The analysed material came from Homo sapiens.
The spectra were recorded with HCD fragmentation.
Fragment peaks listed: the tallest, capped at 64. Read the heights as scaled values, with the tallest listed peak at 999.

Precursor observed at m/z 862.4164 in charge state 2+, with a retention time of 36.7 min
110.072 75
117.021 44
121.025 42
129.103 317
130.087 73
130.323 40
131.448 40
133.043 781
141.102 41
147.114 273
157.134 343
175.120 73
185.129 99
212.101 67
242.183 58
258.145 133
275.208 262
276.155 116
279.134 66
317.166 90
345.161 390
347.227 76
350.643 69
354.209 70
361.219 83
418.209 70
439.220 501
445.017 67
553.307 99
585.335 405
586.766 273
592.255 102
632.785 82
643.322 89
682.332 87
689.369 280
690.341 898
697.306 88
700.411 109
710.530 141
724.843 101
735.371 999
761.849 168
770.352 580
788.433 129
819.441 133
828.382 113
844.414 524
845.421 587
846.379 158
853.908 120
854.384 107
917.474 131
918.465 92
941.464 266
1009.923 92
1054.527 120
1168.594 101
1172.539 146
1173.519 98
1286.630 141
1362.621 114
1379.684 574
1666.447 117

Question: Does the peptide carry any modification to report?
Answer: Yes. The peptide carries the following: carbamidomethylation on C3.

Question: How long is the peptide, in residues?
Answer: Number of residues: 14.

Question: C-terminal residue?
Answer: Lysine (K).

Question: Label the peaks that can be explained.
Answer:
690.341  y11++
133.043  imm C(cam)
770.352  y12++
1379.684  y11
439.220  y3
345.161  b3
157.134  a2
129.103  y1-H2O
689.369  y5
147.114  y1
586.766  b10++
761.849  y12-NH3++
1172.539  b10
258.145  y2-H2O
917.474  y7
788.433  y6
853.908  prec-NH3++
1054.527  y8
276.155  y2
1362.621  y11-NH3
724.843  b12++
1168.594  y9
185.129  b2
317.166  a3
110.072  imm H
130.087  y1-NH3

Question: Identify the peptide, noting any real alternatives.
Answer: AIC(cam)PNNHEVHIYEK
Confidence: 0.99
Close rivals: n/a

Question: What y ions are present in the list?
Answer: y1, y2, y3, y5, y6, y7, y8, y9, y11 and y12.

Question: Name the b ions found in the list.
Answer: b2, b3, b10 and b12.